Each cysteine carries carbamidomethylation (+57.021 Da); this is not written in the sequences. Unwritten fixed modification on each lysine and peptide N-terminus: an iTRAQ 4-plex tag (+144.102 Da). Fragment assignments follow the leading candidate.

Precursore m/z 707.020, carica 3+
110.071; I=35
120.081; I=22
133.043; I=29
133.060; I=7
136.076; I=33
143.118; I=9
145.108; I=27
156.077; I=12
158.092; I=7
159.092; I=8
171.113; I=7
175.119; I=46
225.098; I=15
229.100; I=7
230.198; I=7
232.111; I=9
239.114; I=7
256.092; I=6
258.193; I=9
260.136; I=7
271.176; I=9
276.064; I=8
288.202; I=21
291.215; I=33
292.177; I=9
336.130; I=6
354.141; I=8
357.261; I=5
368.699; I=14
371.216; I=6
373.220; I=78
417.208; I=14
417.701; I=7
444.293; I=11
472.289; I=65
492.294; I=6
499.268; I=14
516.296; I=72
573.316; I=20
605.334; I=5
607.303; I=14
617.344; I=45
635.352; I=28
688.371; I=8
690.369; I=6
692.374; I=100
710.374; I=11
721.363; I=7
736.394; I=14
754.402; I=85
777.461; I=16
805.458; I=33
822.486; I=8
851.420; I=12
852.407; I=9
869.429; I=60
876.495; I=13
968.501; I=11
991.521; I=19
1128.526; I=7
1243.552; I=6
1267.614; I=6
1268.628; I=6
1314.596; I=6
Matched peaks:
* 175.119 = y1 +R
* 288.202 = y2 +L
* 516.296 = y4 +PM
* 617.344 = y5 +T
* 754.402 = y6 +H
* 869.429 = y7 +N(deam)
* 968.501 = y8 +V
* 1128.526 = y9 +C
* 1243.552 = y10 +D
* 1314.596 = y11 +A
* 258.193 = b1 +L
* 373.220 = b2 +D
* 472.289 = b3 +V
* 635.352 = b4 +Y
* 692.374 = b5 +G
* 805.458 = b6 +L
* 876.495 = b7 +A
* 991.521 = b8 +D
* 158.092 = y1-NH3
* 271.176 = y2-NH3
* 499.268 = y4-NH3
* 736.394 = y6-H2O
* 368.699 = y6-H2O 2+
* 851.420 = y7-H2O
* 852.407 = y7-NH3
* 230.198 = a1
* 444.293 = a3
* 777.461 = a6
* 143.118 = internal GL-CO
* 171.113 = internal GL
* 229.100 = internal PM
* 239.114 = internal HT
* 276.064 = internal DC
* 336.130 = internal N(deam)HT-H2O
* 354.141 = internal N(deam)HT
* 110.071 = imm. H
* 133.043 = imm. C(cam)
* 136.076 = imm. Y
* 145.108 = whole tag
Top hit: LDVYGLADCVN(deam)HTPMLR [0.99]
Elemental formula: C89[13C]3H147N24[15N]O28S2 | Share of listed intensity explained: 79% | Bond coverage: 15 of 16 | Protein: Glutathione S-transferase omega-2 (Gsto2, Q8K2Q2) | Location: 185-201 | Order not shown by the fragments: P14-M15

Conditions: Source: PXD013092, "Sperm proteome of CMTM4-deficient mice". Sampled organism(s): Mus musculus. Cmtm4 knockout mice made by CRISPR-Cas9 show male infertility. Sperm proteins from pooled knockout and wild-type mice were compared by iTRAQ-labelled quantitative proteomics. Conditions of this sample: material: sperm; itraq mix: Cmtm4 knockout and wild type. The sample was digested using trypsin. The experiment used Q Exactive as its mass spectrometer.